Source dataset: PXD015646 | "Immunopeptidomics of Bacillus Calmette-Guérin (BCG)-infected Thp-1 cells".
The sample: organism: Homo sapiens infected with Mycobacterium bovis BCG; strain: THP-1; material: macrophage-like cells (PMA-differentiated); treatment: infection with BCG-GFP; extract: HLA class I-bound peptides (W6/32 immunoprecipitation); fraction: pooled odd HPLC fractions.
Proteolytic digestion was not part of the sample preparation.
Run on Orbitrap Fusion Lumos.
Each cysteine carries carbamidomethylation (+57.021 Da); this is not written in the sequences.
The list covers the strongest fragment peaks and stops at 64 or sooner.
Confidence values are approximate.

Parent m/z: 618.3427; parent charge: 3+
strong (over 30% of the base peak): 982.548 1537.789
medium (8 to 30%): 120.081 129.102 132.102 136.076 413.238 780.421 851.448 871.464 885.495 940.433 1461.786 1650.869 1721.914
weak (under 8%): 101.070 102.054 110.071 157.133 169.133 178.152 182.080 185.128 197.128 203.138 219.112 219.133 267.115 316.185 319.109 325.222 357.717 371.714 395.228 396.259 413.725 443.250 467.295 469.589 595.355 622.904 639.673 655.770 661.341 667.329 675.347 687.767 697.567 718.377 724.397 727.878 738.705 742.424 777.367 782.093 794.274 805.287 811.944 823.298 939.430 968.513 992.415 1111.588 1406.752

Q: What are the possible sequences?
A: PVKAAQFEPPGRQMIAI (firm, 99%)

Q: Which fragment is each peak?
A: immonium Q = 101.070, immonium E = 102.054, immonium F = 120.081, y1 = 132.102, a2 = 169.133, y2-H2O = 185.128, b2 = 197.128, y2 = 203.138, b3 = 325.222, b7++ = 371.714, b4 = 396.259, y8++ = 443.250, b5 = 467.295, b6 = 595.355, int PPGRQM = 667.329, b7 = 742.424, b8 = 871.464, y8 = 885.495, b9 = 968.513, y9 = 982.548, y10 = 1111.588, b13 = 1406.752, b14 = 1537.789, b15 = 1650.869, b16 = 1721.914

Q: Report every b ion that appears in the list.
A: b2, b3, b4, b5, b6, b7, b8, b9, b13, b14, b15 and b16.

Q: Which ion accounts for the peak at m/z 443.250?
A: Peak m/z 443.250 -> y8++: the last 8 residues (PGRQMIAI), charge 2+.